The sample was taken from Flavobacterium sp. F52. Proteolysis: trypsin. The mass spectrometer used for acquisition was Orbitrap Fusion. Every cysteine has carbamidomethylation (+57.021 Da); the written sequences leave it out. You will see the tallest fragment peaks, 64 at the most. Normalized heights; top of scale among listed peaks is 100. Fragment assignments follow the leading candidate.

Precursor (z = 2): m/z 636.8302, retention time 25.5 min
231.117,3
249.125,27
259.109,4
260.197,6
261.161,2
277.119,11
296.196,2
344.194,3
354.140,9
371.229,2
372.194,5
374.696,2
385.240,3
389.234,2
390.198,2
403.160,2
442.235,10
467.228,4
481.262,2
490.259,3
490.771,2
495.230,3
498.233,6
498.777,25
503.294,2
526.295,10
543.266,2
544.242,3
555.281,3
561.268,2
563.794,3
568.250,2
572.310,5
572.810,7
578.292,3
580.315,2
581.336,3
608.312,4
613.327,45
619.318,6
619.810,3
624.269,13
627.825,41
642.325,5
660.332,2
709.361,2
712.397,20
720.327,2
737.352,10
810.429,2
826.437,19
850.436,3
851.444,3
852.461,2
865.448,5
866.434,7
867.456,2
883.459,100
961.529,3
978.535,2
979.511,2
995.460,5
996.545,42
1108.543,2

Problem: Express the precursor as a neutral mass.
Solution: The value is 1271.646 Da, the product of (m/z − 1.00728) and 2.

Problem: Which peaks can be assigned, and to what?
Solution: 260.197 y2 +LK; 389.234 y3 +E; 526.295 y4 +H; 613.327 y5 +S; 712.397 y6 +V; 826.437 y7 +N; 883.459 y8 +G; 442.235 y8 2+; 996.545 y9 +L; 498.777 y9 2+; 572.310 y10 2+ +F; 277.119 b2 +EF; 390.198 b3 +L; 561.268 b5 +GN; 660.332 b6 +V; 371.229 y3-H2O; 865.448 y8-H2O; 866.434 y8-NH3; 978.535 y9-H2O; 979.511 y9-NH3; 490.259 y9-NH3 2+; 563.794 y10-NH3 2+; 259.109 b2-H2O; 372.194 b3-H2O; 544.242 b5-NH3; 642.325 b6-H2O; 995.460 b9-H2O; 498.233 b9-H2O 2+; 1108.543 b10-H2O; 249.125 a2; 627.825 prec-H2O 2+; 261.161 int FL; 354.140 int SHE; 572.810 y10 2+ iso1

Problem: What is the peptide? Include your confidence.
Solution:
1. EFLGNVSHELK, 99%

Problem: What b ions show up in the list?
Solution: b2, b3, b5 and b6.

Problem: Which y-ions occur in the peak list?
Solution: y2, y3, y4, y5, y6, y7, y8, y9 and y10.